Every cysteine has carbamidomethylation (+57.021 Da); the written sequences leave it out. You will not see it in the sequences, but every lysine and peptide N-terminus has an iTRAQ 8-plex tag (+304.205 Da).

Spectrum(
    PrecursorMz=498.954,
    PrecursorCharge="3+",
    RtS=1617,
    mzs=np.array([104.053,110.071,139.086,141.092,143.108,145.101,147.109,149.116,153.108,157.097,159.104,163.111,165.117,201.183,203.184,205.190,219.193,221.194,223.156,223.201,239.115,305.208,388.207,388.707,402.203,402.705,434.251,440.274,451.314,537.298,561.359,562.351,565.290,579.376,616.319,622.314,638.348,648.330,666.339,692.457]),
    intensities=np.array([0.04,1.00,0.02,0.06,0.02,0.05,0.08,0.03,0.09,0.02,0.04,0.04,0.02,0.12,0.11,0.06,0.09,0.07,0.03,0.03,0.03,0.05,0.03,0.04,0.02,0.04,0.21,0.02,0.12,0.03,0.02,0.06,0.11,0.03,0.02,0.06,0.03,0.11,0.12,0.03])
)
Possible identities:
- EMTHLQK, confident
Modified residues: only the fixed ones
Molecular formula: C51[13C]14H111N17[15N]2O18S
Monoisotopic mass: 1493.8486 Da
Share of listed intensity explained: 62%
Cleavages seen: 6 of 6
Protein: Structural maintenance of chromosomes protein (SMC1A, A0A452DY79)
Taxon: Capra hircus
Precursor neutral mass: 1493.840 Da
Residues whose order the peaks leave open: none
Marked peaks: y1 451.314 | y2 579.376 | y3 692.457 | b1 434.251 | b2 565.290 | b3 666.339 | b4^2+ 402.203 | y2-H2O 561.359 | y2-NH3 562.351 | b3-H2O 648.330 | a2 537.298 | a3 638.348 | int TH 239.115 | Imm-M 104.053 | Imm-H 110.071 | intact tag 305.208

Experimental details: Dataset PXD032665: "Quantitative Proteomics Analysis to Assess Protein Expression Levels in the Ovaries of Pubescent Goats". Material from Capra hircus was analysed. Recorded for this sample: strain: Anhui white goat; material: ovary; itraq mix: prepubertal and pubertal ovaries. Digest: trypsin. Instrument = Q Exactive HF.